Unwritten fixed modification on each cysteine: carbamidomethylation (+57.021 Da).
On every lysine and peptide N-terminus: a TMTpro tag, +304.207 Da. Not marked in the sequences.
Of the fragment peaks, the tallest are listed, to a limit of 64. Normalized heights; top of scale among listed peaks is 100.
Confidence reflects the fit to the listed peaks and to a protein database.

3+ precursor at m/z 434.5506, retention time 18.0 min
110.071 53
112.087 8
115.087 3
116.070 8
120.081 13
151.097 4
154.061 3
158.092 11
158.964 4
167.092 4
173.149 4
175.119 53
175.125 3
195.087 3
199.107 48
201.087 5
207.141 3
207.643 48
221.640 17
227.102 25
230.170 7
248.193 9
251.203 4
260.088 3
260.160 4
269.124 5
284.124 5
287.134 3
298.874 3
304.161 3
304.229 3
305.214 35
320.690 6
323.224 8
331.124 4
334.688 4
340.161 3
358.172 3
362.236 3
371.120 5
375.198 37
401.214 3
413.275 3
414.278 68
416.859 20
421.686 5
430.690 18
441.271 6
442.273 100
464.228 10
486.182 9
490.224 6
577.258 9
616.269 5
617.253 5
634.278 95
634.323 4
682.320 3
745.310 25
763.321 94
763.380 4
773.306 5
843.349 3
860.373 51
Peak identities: 442.273 (b(1)), 634.278 (y(6)), 763.321 (y(7)), 414.278 (a(1)), 110.071 (imm H), 175.119 (y(1)), 860.373 (y(8)), 199.107 (internal-PE-28), 375.198 (y(3)), 305.214 (cleaved tag), 745.310 (y(7)-18), 227.102 (internal-PE), 430.690 (y(8)^2), 221.640 (b(1)^2), 158.092 (y(1)-17), 464.228 (b(6)^2), 577.258 (y(5)), 486.182 (internal-PEGSD), 112.087 (imm R-17), 490.224 (y(4)), 201.087 (internal-AE), 616.269 (y(6)-18), 284.124 (internal-PEG), 617.253 (y(6)-17), 421.686 (y(8)-18^2), 334.688 (b(3)^2), 331.124 (internal-GSDA), 843.349 (y(8)-17), 358.172 (y(3)-17), 304.161 (y(2)), 287.134 (y(2)-17), 260.088 (internal-GSD)
Proposed sequence: HPEGSDAER
Estimated probability: 99%
Alternative assignments: none close
Calculated mass: 1300.6332 Da
Intensity explained: 80%
Cleavages seen: 8 of 8
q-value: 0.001
Measured neutral mass: 1300.630 Da
Order taken from the database: none

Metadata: The biological source of the sample is Homo sapiens. Digestion protease: trypsin. Data were collected with HCD fragmentation on Orbitrap Exploris 480.